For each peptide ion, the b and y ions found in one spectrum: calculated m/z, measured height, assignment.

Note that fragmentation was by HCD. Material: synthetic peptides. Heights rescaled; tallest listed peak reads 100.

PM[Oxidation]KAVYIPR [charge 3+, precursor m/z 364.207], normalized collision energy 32
136.589 3 "y2^2"
175.119 46 "y1"
193.132 1 "y3^2"
222.617 1 "b4^2"
245.095 13 "b2"
272.172 100 "y2"
353.683 1 "b6^2"
373.190 8 "b3"
385.256 27 "y3"
423.763 2 "y7^2"
444.228 10 "b4"
497.281 1 "y8^2"
543.296 5 "b5"
548.319 42 "y4"
647.388 7 "y5"
706.359 2 "b6"
718.425 8 "y6"
846.520 1 "y7"

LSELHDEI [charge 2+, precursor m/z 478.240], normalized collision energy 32
132.102 17 "y1"
201.123 43 "b2"
330.166 6 "b3"
348.172 1 "b6^2"
412.693 2 "b7^2"
513.230 70 "y4"
580.309 2 "b5"
626.314 30 "y5"
695.336 10 "b6"
755.357 26 "y6"
824.378 28 "b7"
842.389 100 "y7"

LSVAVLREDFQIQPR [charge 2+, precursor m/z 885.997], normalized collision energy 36
175.119 27 "y1"
201.123 26 "b2"
272.172 37 "y2"
300.192 20 "b3"
371.229 33 "b4"
594.810 12 "y9^2"
788.441 100 "y6"
868.525 15 "b8"
903.468 29 "y7"
983.552 83 "b9"
1032.511 26 "y8"
1130.620 20 "b10"
1258.679 47 "b11"
1301.696 14 "y10"
1371.763 13 "b12"
1499.822 18 "b13"

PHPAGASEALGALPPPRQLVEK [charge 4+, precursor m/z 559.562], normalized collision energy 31
147.113 13 "y1"
235.119 11 "b2"
276.155 3 "y2"
309.653 2 "b7^2"
355.213 2 "y9^3"
374.175 9 "b8^2"
409.693 30 "b9^2"
466.235 5 "b10^2"
483.790 7 "y8^2"
494.746 7 "b11^2"
530.265 4 "b12^2"
531.267 18 "b6"
532.317 100 "y9^2"
583.313 3 "b18^3"
588.859 17 "y10^2"
616.366 3 "y5"
618.299 5 "b7"
624.377 10 "y11^2"
652.888 100 "y12^2"
709.430 14 "y13^2"
744.948 5 "y14^2"
747.342 21 "b8"
818.379 44 "b9"
869.520 3 "y7"
966.573 7 "y8"
1063.626 16 "y9"

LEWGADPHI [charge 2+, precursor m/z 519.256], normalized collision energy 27
132.102 11 "y1"
243.134 48 "b2"
269.161 5 "y2"
366.214 100 "y3"
398.193 16 "y7^2"
481.241 7 "y4"
609.299 41 "y6"
795.378 94 "y7"
924.421 7 "y8"

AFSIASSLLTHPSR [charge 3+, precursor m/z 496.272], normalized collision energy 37
175.119 17 "y1"
219.113 48 "b2"
248.635 9 "y4^2"
262.151 5 "y2"
299.159 6 "y5^2"
306.145 18 "b3"
355.701 11 "y6^2"
359.204 93 "y3"
412.243 9 "y7^2"
419.229 1 "b4"
455.759 11 "y8^2"
490.266 4 "b5"
496.263 66 "y4"
499.275 20 "y9^2"
534.793 22 "y10^2"
591.336 2 "y11^2"
597.310 100 "y5"
634.852 1 "y12^2"
710.394 81 "y6"
823.478 23 "y7"
910.510 33 "y8"
997.543 43 "y9"
1068.580 46 "y10"

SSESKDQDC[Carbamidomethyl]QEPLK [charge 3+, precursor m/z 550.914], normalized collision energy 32
147.113 23 "y1"
175.071 58 "b2"
260.197 5 "y2"
304.114 3 "b3"
357.250 55 "y3"
387.694 3 "y6^2"
391.146 2 "b4"
439.180 2 "b8^2"
445.208 1 "y7^2"
486.292 11 "y4"
509.237 1 "y8^2"
519.241 4 "b5"
614.351 15 "y5"
630.798 25 "y10^2"
634.268 3 "b6"
674.314 95 "y11^2"
738.835 100 "y12^2"
762.326 3 "b7"
774.381 31 "y6"
782.351 55 "y13^2"
877.353 6 "b8"
889.408 16 "y7"
1017.467 8 "y8"
1132.494 18 "y9"
1260.589 1 "y10"

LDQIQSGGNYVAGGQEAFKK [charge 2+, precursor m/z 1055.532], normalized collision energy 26
147.113 3 "y1"
229.118 4 "b2"
275.208 14 "y2"
357.177 82 "b3"
422.276 15 "y3"
470.261 32 "b4"
493.313 17 "y4"
598.320 25 "b5"
622.356 13 "y5"
685.352 11 "b6"
742.373 3 "b7"
750.414 3 "y6"
756.876 2 "y15^2"
799.394 4 "b8"
807.436 12 "y7"
820.905 33 "y16^2"
864.457 50 "y8"
877.447 31 "y17^2"
913.437 9 "b9"
935.495 78 "y9"
941.476 100 "y18^2"
998.990 15 "y19^2"
1034.563 33 "y10"
1076.501 21 "b10"
1175.569 24 "b11"
1197.626 17 "y11"
1246.606 11 "b12"
1311.669 11 "y12"
1368.691 14 "y13"
1425.712 32 "y14"
1512.744 43 "y15"
1640.803 17 "y16"